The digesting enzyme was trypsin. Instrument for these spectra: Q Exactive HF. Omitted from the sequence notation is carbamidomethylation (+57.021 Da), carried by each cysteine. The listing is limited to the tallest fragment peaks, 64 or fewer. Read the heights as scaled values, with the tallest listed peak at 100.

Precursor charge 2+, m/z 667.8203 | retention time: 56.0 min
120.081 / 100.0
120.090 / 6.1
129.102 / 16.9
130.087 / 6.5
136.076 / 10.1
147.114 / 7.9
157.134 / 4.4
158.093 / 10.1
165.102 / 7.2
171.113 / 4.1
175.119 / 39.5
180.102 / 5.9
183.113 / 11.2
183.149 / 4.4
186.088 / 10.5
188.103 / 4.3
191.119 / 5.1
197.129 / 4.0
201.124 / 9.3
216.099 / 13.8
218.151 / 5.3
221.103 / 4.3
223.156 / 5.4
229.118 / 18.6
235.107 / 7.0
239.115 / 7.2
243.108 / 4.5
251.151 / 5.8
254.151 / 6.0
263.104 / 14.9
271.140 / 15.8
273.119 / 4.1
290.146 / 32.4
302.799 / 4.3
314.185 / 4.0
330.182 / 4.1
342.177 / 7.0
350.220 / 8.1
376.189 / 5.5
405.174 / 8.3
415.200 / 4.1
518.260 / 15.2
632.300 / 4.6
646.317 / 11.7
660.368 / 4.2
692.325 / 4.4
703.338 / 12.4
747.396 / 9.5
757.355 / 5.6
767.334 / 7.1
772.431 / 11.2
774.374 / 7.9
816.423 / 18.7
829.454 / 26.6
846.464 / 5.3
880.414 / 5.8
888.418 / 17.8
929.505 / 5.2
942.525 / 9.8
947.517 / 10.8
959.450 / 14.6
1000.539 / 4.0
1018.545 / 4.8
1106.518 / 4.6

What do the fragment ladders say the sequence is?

With a charge of 2+, the precursor at m/z 667.8203 amounts to 1333.626 Da as a neutral molecule.

y series from the C-terminal end, starting value H2O + H+ (19.018):
y1 175.119: +156.101 = R
y2 290.146: +115.027 = D
y3 405.174: +115.028 = D
y4 518.260: +113.086 = L/I
y5 646.317: +128.057 = Q
y6 774.374: +128.057 = Q
y7 888.418: +114.044 = N
y8 959.450: +71.032 = A
y9 1106.518: +147.068 = F
From: last y ion; to: whole peptide (MH+); difference: 228.12 = maybe D + L/I, or E + V; order not shown

Take a proton (1.007) as the start and read the b series from the N-terminus:
b2 229.118: +228.111 = maybe D + L/I, or E + V, or M + P; order not shown
b3 376.189: +147.071 = F

The steps fix <gap 228.111>FANQQLDDR, where a mass stands for residues that they leave open. Leu and Ile weigh the same, so both are written L.

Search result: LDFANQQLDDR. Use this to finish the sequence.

228.111: LD, 228.111 by calculation
The peptide's calculated mass is 1333.626 Da.

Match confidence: very high
Fragment matches: 175.119: y1, 290.146: y2, 405.174: y3, 518.260: y4, 646.317: y5, 774.374: y6, 888.418: y7, 959.450: y8, 1106.518: y9, 229.118: b2, 376.189: b3, 158.093: y1-17, 273.119: y2-17, 757.355: y6-17, 201.124: a2, 186.088: internal AN, 235.107: internal DF-28, 243.108: internal NQ, 263.104: internal DF, 120.081: imm F
Probably mixed in: GVNAIIAM(+15.99)TESGR/2 at m/z 667.84, with 271.140: b3, 342.177: b4, 767.334: y7, 880.414: y8